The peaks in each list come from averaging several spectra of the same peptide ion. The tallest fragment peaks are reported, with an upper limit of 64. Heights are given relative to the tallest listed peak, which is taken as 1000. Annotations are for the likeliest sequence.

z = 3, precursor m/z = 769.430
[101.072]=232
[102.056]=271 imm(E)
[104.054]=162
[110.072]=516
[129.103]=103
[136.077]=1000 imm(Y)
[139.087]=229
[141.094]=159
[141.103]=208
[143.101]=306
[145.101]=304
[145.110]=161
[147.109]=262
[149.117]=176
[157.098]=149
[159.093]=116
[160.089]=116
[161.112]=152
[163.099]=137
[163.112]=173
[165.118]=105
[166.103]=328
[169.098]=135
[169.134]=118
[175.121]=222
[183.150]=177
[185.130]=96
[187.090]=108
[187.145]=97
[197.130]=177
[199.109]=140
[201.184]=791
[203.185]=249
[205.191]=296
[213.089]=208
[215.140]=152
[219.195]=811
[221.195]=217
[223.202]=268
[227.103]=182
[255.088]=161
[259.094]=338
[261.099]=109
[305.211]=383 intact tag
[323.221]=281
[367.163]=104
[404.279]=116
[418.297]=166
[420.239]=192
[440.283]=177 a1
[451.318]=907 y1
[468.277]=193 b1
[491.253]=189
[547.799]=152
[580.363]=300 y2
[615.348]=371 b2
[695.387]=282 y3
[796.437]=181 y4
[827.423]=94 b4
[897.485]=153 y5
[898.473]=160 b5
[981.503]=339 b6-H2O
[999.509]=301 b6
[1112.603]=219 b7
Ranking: {"[iTRAQ8plex]-YFPDATILALTTN[Deamidated]EK[iTRAQ8plex]": "99%"}
Modified residues: an iTRAQ 8-plex tag on the N-terminus, deamidation on N13 and an iTRAQ 8-plex tag on K15
Elemental formula: C92[13C]14H168N22[15N]2O32
Calculated monoisotopic mass: 2305.2667 Da
Protein's organism: Escherichia coli
Order taken from the database: P3-D4, L8-L10

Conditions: Origin (species): Escherichia coli. Fragmented by HCD.